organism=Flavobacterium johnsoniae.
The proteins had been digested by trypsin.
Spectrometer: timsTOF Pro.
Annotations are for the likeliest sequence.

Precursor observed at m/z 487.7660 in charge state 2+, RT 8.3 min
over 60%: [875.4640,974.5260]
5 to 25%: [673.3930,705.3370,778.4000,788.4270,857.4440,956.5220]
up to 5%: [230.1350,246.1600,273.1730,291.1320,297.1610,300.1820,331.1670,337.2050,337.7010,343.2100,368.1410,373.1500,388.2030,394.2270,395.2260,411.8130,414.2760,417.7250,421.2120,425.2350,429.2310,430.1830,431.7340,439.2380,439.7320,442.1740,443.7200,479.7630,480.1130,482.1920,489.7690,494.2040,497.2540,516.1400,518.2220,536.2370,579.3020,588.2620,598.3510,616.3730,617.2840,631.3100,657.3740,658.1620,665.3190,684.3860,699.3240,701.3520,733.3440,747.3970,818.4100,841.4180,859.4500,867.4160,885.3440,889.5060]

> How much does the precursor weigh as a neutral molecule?
It comes to 973.517 Da, via (m/z − 1.00728) × 2.

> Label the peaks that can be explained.
246.1600 → y2
616.3730 → y5
673.3930 → y6
337.2050 → y6^2
788.4270 → y7
875.4640 → y8
300.1820 → y5-NH3^2
857.4440 → y8-H2O
429.2310 → y8-H2O^2
974.5260 → prec

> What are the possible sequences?
VSDGKEIAR (99%)

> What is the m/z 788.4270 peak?
m/z 788.4270 represents y7, namely the last 7 residues (DGKEIAR), charge 1+.